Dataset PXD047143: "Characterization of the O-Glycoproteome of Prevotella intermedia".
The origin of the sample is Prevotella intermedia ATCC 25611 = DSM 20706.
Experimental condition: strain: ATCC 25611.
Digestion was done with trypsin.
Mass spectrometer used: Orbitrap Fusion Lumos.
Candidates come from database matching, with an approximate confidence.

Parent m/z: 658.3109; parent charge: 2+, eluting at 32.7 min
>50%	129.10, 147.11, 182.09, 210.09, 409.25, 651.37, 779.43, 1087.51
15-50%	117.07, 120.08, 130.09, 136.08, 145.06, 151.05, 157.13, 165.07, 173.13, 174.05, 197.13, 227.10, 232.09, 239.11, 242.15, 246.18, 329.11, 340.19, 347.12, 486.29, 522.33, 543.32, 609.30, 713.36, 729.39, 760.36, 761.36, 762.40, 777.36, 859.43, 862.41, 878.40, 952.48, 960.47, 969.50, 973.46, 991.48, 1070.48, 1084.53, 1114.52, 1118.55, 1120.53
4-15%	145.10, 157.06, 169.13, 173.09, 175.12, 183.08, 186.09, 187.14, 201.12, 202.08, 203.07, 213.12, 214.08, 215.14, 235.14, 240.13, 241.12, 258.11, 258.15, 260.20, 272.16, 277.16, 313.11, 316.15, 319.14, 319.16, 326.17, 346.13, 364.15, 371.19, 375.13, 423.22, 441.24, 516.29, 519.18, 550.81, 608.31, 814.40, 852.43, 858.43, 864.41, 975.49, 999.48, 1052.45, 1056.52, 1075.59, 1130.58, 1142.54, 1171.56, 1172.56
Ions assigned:
147.11,y(1)
246.18,y(2)
409.25,y(3)
522.33,y(4)
651.37,y(5)
779.43,y(6)
969.50,y(7)
1084.53,y(8)
1171.56,y(9)
145.06,b(2)
232.09,b(3)
347.12,b(4)
129.10,y(1)-H2O
130.09,y(1)-NH3
762.40,y(6)-NH3
952.48,y(7)-NH3
214.08,b(3)-H2O
329.11,b(4)-H2O
519.18,b(5)-H2O
117.07,a(2)
371.19,int(QEI)
136.08,immonium Y
1172.56,y(9) isotope
Possible identities: {"SGSDW(+3.99)QEIYVK": "90%"}
PTMs: oxidation to kynurenine on W5
Molecular formula: C58H86N14O21
Monoisotopic mass: 1314.6092 Da
Explained intensity: 37%
Bond coverage: 9 of 10
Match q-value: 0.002
Observed mass: 1314.607 Da
Order not shown by the fragments: S1-G2